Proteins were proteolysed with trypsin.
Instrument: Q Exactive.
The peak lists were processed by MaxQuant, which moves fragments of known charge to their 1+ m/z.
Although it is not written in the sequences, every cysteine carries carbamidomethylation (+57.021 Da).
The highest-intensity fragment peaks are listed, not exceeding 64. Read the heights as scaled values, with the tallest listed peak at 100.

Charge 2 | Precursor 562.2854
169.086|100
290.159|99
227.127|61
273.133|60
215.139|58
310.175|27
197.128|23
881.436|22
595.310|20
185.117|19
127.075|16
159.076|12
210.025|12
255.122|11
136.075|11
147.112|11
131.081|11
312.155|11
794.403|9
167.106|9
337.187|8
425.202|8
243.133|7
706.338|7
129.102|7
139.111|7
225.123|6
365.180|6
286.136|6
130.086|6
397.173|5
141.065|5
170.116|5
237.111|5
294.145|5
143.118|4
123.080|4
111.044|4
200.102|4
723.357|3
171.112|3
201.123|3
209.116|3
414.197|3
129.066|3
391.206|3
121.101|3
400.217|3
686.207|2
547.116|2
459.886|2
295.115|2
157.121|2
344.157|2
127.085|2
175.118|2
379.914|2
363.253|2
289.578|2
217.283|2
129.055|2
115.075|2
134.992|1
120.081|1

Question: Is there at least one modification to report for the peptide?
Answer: No.

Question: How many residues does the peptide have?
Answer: Residues: 10.

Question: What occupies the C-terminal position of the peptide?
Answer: Lysine, K.

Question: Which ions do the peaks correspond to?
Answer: 129.10 is y1-18 | 130.09 is y1-17 | 136.08 is imm. Y | 147.11 is y1 | 215.14 is a2 | 225.12 is b2-18 | 243.13 is b2 | 310.18 is y2 | 312.16 is b3-18 | 344.16 is int SAQG | 400.22 is int LSAQ | 414.20 is int QGLD | 425.20 is y3 | 595.31 is y5 | 706.34 is y6-17 | 794.40 is y7 | 881.44 is y8

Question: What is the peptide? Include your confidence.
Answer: ELSAQGLDYK
Match probability: 99%
Runners-up: none

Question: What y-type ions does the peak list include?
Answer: y1, y2, y3, y5, y7 and y8.

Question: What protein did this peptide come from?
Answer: ATP synthase gamma chain (atpG, Q31RF0), residues 107 to 116 (shared; other genes: 1).

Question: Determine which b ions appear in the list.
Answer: b2.